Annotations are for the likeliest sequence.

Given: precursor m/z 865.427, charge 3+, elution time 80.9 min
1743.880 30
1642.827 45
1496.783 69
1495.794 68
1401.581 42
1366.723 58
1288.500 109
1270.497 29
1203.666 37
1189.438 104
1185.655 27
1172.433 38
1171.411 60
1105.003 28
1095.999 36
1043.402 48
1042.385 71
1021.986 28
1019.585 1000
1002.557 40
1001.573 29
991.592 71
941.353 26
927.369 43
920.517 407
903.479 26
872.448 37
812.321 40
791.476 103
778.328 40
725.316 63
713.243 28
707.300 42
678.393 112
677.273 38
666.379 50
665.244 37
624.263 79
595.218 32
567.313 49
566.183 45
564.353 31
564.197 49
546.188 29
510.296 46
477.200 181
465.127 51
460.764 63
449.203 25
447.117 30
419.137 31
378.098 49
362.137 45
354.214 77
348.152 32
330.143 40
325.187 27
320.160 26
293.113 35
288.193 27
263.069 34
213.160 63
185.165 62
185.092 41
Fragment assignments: 185.09: int. PS, 185.17: int. VI-CO, 213.16: int. VI, 263.07: int. DM[Oxidation], 288.19: y3, 293.11: int. YE, 325.19: int. PLN, 330.14: int. PSY-H2O, 348.15: int. PSY, 354.21: b4, 362.14: int. DM[Oxidation]V, 378.10: int. DDM[Oxidation], 419.14: int. TSDD, 460.76: b9 2+, 465.13: int. SDDM[Oxidation], 477.20: int. PSYE, 510.30: b10 2+, 564.35: b6, 567.31: int. PLNLE, 624.26: int. PSYEF, 666.38: int. PLNLEV, 678.39: b7, 725.32: int. PSYEFT, 791.48: b8, 872.45: b16 2+, 903.48: b9-NH3, 920.52: b9, 991.59: a10, 1001.57: b10-H2O, 1002.56: b10-NH3, 1019.59: b10, 1021.99: b19-H2O 2+, 1096.00: b20-NH3 2+, 1185.66: b12-H2O, 1203.67: b12, 1366.72: b13, 1495.79: b14, 1642.83: b15, 1743.88: b16
Match: KGPAPLNLEVPSYEFTSDDM[Oxidation]VIVG (high)
Formula: C116H180N26O39S; Monoisotopic mass: 2593.2622 Da; Observed mass: 2593.259 Da; Order not shown by the fragments: K1-A4, P5-L6, P11-S12, S17-V21, I22-G24

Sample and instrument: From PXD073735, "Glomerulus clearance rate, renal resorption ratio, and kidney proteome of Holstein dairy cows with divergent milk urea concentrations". The material is from Bos taurus. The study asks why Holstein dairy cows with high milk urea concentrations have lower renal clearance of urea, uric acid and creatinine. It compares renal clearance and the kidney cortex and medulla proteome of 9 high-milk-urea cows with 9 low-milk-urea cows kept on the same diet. Experimental condition: strain: German Holstein; material: kidney cortex and medulla; medium: total mixed ration, 15% crude protein. Proteolysis was carried out with trypsin. The instrument was Q Exactive HF.